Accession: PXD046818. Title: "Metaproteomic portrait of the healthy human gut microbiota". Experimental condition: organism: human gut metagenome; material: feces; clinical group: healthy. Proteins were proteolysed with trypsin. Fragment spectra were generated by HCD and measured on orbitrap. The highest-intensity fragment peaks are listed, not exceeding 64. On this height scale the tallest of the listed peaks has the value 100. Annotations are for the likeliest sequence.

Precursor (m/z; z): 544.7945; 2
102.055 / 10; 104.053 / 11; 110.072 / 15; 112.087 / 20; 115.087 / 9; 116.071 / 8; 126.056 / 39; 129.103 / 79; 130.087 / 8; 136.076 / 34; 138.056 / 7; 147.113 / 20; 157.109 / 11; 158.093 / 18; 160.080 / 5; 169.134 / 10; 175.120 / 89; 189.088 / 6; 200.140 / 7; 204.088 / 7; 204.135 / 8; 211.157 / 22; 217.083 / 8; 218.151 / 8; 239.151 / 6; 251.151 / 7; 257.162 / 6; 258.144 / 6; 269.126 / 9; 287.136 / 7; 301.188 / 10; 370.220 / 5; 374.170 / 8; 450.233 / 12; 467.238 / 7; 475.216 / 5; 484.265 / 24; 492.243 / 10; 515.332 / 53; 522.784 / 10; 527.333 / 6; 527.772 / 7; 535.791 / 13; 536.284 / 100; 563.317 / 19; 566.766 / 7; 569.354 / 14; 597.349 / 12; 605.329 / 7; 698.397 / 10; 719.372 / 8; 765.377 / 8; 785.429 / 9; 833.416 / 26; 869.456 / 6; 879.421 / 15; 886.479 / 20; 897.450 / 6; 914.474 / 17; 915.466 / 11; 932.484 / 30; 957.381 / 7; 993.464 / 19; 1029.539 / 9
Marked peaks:
175.120 y1 +R
492.243 y4 +TSE
605.329 y5 +I
719.372 y6 +N
833.416 y7 +N
932.484 y8 +V
370.220 b3 +RVN
484.265 b4 +N
597.349 b5 +I
698.397 b6 +T
785.429 b7 +S
914.474 b8 +E
157.109 y1-H2O
158.093 y1-NH3
287.136 y2-NH3
374.170 y3-NH3
475.216 y4-NH3
915.466 y8-NH3
239.151 b2-NH3
467.238 b4-NH3
897.450 b8-NH3
569.354 a5
886.479 a8
535.791 precursor-H2O^2+
536.284 precursor-NH3^2+
189.088 internal TS
217.083 internal SE
102.055 immonium E
112.087 immonium R-NH3
Likeliest peptide: RVNNITSER
Match confidence: very high, 99%
Molecular formula: C43H77N17O16 | Mass error: +0.9 ppm | Precursor neutral mass: 1087.574 Da | Residues whose order the peaks leave open: none